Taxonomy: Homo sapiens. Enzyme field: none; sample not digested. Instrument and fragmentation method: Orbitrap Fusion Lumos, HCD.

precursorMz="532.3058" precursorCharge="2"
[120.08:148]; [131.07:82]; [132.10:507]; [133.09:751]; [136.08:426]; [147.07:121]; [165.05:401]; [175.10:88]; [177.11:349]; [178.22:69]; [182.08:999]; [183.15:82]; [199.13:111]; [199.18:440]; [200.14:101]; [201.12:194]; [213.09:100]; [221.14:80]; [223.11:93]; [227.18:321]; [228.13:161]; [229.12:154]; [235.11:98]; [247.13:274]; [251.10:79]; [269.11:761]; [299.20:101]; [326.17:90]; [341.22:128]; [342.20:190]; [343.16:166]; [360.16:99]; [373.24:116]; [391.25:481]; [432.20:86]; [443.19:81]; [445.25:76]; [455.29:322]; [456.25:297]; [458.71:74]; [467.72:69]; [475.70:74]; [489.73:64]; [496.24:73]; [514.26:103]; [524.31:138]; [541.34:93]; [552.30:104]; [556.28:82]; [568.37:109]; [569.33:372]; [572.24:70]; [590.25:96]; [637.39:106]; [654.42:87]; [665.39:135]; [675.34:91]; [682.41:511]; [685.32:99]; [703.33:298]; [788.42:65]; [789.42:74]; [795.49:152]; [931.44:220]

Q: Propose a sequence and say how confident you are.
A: ILLDLNISY
Certainty: near certain

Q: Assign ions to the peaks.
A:
182.08,y1
269.11,y2
682.41,b6
199.18,a2
136.08,imm. Y
455.29,b4
227.18,b2
456.25,internal-LDLN
342.20,internal-LLD
343.16,internal-DLN
795.49,b7
665.39,b6-NH3
341.22,internal-LNI
568.37,b5
654.42,a6
251.10,y2-H2O
496.24,y4

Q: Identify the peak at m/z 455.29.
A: m/z 455.29 = b4; the first 4 residues (ILLD), charge 1+.

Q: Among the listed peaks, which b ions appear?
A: b2, b4, b5, b6 and b7.

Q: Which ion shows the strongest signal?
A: Ion y1 is the peak at m/z 182.08: the last residue (Y), charge 1+.